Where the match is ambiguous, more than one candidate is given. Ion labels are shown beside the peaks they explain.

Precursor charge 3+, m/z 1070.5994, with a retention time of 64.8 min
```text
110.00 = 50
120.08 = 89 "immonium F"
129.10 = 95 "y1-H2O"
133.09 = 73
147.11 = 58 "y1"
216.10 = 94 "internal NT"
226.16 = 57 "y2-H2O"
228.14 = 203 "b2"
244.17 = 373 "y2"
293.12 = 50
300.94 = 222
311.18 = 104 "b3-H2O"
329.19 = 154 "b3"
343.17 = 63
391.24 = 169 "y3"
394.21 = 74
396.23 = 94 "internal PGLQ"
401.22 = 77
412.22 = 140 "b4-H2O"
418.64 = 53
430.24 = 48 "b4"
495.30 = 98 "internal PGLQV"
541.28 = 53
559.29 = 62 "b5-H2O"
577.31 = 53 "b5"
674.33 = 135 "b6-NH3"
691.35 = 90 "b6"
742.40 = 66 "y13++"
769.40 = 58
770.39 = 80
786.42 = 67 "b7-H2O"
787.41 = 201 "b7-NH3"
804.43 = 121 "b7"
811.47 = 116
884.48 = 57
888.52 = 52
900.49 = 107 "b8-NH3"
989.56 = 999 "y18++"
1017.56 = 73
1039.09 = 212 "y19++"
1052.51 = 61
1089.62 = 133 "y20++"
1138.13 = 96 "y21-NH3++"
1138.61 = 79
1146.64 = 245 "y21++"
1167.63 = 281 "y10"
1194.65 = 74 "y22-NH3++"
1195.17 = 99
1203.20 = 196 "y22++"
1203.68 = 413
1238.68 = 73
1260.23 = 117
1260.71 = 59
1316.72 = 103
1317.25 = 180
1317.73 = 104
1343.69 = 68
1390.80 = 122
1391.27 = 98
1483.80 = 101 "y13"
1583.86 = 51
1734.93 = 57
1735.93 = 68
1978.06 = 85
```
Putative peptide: LNTTFNLLNTVPGLQVSTKPQGAFYLFPK as its M+1 isotope
Confidence: 0.90
Elemental formula: C151H234N36O41
Calculated mass: 3207.7332 Da
Cleavages seen: 15 of 28
Order not shown by the fragments: L1-N2, P12-V16, S17-K19, P20-L26

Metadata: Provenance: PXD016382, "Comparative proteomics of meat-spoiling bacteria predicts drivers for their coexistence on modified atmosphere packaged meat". The sample: material: bacterial cells; medium: meat simulation medium; time: exponential growth phase. The digest was prepared with trypsin. For these measurements the instrument was Q Exactive HF-X and fragmentation was done by HCD.